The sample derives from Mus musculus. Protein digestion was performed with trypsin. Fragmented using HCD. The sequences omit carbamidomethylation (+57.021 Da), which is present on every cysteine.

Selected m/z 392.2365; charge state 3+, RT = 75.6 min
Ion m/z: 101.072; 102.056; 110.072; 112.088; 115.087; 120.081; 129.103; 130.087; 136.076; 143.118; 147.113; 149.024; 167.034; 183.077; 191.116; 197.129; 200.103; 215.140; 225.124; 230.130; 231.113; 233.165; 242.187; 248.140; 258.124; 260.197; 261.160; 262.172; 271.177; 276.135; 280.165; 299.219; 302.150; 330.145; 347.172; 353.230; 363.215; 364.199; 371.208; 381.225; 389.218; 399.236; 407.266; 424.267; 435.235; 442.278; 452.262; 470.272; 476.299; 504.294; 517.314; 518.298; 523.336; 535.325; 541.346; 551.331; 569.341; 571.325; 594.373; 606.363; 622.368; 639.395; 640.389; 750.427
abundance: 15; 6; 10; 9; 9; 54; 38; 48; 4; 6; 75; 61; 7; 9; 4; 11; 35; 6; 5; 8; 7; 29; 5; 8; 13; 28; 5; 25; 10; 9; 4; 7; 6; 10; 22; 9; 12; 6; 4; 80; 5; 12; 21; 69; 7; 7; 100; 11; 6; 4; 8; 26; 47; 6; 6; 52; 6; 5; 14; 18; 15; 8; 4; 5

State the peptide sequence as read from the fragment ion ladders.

The precursor m/z of 392.2365 at charge 3+ translates to a neutral mass of 1173.688 Da.

y series (read from the C-terminus; start 19.018, water plus a proton):
y1 147.113: +128.095 = K
y2 260.197: +113.084 = L/I
y3 407.266: +147.069 = F
y4 535.325: +128.059 = Q
y5 606.363: +71.038 = A
Intact peptide (MH+) less the final y ion: 568.33 = a gap (residues unknown)

b series read N-terminus first; origin at a proton (1.007):
b 399.236: +398.229 = a gap (residues unknown)
b 470.272: +71.036 = A
b 569.341: +99.069 = V

Reading, N- to C-terminus: [gap 398.229]AVAQFLK (unresolved stretches are given as masses). Leu and Ile weigh the same, so both are written L.

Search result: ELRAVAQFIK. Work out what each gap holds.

- ELR: calculated 398.228, observed 398.229
Total: 1173.687 Da calculated, 1173.688 Da from the precursor.

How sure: 99%
Peak annotations:
* 101.072 = imm(Q)
* 102.056 = a(1)
* 112.088 = imm(R-NH3)
* 120.081 = imm(F)
* 129.103 = y(1)-H2O
* 130.087 = y(1)-NH3
* 147.113 = y(1)
* 191.116 = b(3)-H2O^2
* 200.103 = int(AQ)
* 215.140 = a(2)
* 225.124 = b(2)-H2O
* 233.165 = int(FI-CO)
* 242.187 = y(2)-H2O
* 248.140 = int(QF-CO)
* 260.197 = y(2)
* 261.160 = int(FI)
* 276.135 = int(QF)
* 347.172 = int(AQF)
* 381.225 = b(3)-H2O
* 389.218 = int(QFI)
* 399.236 = b(3)
* 407.266 = y(3)
* 442.278 = a(4)
* 452.262 = b(4)-H2O
* 470.272 = b(4)
* 517.314 = y(4)-H2O
* 518.298 = y(4)-NH3
* 523.336 = y(9)^2
* 535.325 = y(4)
* 541.346 = a(5)
* 551.331 = b(5)-H2O
* 569.341 = b(5)
* 606.363 = y(5)
* 622.368 = b(6)-H2O
* 750.427 = b(7)-H2O